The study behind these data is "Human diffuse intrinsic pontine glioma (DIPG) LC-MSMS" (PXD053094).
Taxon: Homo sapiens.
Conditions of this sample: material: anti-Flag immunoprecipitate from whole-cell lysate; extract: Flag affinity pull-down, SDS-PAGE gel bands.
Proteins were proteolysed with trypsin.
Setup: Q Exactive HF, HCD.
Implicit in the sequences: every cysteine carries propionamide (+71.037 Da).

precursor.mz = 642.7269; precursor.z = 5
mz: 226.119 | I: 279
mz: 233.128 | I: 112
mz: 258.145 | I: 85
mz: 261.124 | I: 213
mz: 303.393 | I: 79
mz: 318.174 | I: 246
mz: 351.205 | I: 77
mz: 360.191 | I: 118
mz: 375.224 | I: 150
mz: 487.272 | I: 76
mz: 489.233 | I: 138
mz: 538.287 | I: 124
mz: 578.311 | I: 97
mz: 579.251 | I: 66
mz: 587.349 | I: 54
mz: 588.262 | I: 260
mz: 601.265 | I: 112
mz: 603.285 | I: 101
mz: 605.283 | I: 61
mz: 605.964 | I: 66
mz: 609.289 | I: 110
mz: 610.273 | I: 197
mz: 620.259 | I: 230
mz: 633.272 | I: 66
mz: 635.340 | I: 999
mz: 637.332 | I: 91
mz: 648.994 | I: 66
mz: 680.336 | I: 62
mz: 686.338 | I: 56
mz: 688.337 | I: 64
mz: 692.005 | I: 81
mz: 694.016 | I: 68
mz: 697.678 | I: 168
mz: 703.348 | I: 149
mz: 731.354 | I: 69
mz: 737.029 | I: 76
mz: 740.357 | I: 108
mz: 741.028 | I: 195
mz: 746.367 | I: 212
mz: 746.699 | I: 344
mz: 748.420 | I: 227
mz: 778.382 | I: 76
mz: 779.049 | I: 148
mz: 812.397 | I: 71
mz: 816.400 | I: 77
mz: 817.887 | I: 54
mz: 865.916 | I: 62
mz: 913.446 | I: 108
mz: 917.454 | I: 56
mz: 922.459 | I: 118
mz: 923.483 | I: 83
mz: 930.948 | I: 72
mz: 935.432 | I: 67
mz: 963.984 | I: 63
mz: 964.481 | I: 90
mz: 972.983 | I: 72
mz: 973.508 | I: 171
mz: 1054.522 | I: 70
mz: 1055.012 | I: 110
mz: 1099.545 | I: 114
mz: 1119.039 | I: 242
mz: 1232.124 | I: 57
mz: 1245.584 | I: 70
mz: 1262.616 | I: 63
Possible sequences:
- [Gln->pyro-Glu]-QPAVSHPGHRPDKEPNLTYEPQLPYVEK (0.90)
Monoisotopic mass: 3208.5942 Da | Mass error: +1.2 ppm | Cleavages seen: 12 of 27 | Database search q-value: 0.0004 | Taxon: Homo sapiens | Precursor neutral mass: 3208.598 Da | Residues the ladder does not order: Q1-H6, P7-P11, K13-N16, P21-Q22, V26-K28
Matched peaks: 375.224 y3 | 538.287 y4 | 635.340 y5 | 318.174 y5^2 | 748.420 y6 | 487.272 y8^2 | 688.337 y17^3 | 603.285 b6 | 1262.616 b12 | 865.916 b16^2 | 922.459 b17^2 | 972.983 b18^2 | 648.994 b18^3 | 1054.522 b19^2 | 703.348 b19^3 | 1119.039 b20^2 | 746.367 b20^3 | 258.145 y2-H2O | 1245.584 b12-NH3 | 913.446 b17-H2O^2 | 963.984 b18-H2O^2 | 964.481 b18-NH3^2 | 226.119 internal-PQ | 233.128 internal-PY-CO | 261.124 internal-PY | 360.191 internal-PYV | 489.233 internal-PYVE | 746.699 b20^3+i